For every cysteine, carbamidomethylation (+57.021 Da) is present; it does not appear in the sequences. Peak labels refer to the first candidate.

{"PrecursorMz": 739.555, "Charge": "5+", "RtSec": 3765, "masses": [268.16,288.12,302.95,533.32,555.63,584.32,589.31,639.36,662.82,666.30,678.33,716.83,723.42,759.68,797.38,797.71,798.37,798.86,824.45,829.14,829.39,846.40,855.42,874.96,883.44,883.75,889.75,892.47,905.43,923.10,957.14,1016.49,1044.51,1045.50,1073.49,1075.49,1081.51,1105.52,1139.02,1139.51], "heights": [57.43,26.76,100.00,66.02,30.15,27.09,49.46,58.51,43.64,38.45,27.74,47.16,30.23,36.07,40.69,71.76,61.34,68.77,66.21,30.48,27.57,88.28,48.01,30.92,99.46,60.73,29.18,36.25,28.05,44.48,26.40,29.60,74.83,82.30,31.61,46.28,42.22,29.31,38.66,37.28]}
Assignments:
m/z 723.42: y6
m/z 824.45: y7 +T
m/z 533.32: y9 2+ +LK
m/z 639.36: y11 2+ +PD
m/z 1073.49: y18 2+
m/z 1139.02: y19 2+ +M
m/z 759.68: y19 3+
m/z 797.38: y20 3+ +L
m/z 846.40: y21 3+ +F
m/z 268.16: internal PVA
m/z 797.71: y20 3+ M+1
Top candidate: GQPVAPYNTTQFLMDDHDQEEPDLKTGLYSKR (0.90)
Mods: none; Matched intensity: 31%; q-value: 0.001; From protein: Protein HEXIM1 (HEXIM1, O94992); Protein's organism: Homo sapiens; Stretches of unproven order: G1-Q11, D15-E21, P22-D23, L24-K25, G27-R32

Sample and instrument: Species: Homo sapiens. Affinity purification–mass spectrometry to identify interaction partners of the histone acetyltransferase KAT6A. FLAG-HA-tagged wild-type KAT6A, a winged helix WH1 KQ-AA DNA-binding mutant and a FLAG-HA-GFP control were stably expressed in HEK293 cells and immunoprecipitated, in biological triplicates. Experimental condition: strain: HEK293; material: cells; extract: FLAG immunoprecipitation. The protease here was trypsin. Spectra from Q Exactive HF, fragmentation method HCD.